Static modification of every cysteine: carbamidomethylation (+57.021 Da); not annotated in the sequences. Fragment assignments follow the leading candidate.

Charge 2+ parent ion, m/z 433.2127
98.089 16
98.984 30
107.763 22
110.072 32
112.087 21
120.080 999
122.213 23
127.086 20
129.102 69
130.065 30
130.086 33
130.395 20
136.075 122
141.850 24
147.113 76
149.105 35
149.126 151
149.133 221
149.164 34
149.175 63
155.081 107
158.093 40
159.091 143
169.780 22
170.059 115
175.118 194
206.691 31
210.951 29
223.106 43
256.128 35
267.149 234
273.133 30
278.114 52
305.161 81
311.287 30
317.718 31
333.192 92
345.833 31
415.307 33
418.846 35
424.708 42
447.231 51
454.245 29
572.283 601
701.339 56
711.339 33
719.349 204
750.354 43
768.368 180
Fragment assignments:
- 147.113: y1
- 333.192: y2
- 447.231: y3
- 711.339: y5
- 768.368: y6
- 155.081: b2
- 256.128: b3
- 129.102: y1-H2O
- 130.086: y1-NH3
- 750.354: y6-H2O
- 127.086: a2
- 424.708: p-NH3^2+
- 136.075: immonium Y
- 159.091: immonium W
Match: PGTYNWK [very strong]
Modified residues: none; Calculated monoisotopic mass: 864.4130 Da; Precursor mass error: -2.5 ppm; Intensity explained: 22%; Bond coverage: 6 of 6

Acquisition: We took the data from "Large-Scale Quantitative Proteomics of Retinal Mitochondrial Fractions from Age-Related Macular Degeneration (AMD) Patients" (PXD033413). The sample originates from Homo sapiens. Sample details: material: retinal pigment epithelium, organelle-enriched fraction; clinical group: no AMD (Minnesota Grading System stage 1). Proteolysis was carried out with trypsin. The instrument was Orbitrap Fusion Lumos.